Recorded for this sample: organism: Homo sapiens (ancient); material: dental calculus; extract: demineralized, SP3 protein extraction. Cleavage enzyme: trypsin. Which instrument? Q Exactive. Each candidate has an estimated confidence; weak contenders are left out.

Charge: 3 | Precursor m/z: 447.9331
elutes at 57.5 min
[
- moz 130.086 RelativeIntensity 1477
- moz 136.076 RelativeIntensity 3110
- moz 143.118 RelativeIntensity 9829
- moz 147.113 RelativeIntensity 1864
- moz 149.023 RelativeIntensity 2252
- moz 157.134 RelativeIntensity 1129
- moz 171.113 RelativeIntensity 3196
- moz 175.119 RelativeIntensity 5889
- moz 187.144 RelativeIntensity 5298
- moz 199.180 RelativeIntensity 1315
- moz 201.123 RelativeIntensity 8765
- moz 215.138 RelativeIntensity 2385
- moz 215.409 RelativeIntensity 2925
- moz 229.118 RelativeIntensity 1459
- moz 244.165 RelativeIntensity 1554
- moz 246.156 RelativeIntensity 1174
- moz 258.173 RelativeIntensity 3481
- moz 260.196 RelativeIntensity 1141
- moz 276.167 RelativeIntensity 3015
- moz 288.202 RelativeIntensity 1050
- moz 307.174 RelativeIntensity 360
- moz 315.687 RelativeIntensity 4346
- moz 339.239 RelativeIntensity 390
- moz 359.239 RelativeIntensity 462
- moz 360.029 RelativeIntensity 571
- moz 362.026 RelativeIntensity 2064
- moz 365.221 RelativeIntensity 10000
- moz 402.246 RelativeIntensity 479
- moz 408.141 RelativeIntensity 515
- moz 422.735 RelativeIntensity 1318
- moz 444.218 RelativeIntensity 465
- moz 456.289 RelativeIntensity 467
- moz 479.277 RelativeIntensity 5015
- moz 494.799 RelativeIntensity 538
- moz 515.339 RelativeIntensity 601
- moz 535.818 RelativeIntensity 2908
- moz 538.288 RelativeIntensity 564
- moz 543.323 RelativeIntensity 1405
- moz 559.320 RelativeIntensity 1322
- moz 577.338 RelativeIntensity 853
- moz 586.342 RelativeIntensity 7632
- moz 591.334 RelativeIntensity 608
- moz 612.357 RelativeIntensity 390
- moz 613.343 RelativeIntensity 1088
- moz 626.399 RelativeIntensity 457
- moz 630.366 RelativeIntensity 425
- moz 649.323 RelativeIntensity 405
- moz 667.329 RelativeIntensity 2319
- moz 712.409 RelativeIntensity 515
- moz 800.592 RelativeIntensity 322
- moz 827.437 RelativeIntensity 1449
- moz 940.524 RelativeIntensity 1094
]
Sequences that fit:
* AVTLLDVDRLAR, 0.99
Calculated monoisotopic mass: 1340.7776 Da; Precursor mass error: -0.1 ppm; Order not shown by the fragments: A1-V2
Fragment assignments:
- y6++, 365.221
- a2, 143.118
- VT internal, 201.123
- y10++, 586.342
- y1, 175.119
- TL-CO internal, 187.144
- y8++, 479.277
- y5++, 315.687
- y4++, 258.173
- b2, 171.113
- y9++, 535.818
- TL internal, 215.138
- a3, 244.165
- LD internal, 229.118
- y7++, 422.735
- y2, 246.156
- y8-NH3, 940.524
- y5-NH3, 613.343
- y10-H2O++, 577.338
- y4, 515.339
- y6-NH3, 712.409
- y3, 359.239
- y5, 630.366
- y5-H2O, 612.357
- y5-NH3++, 307.174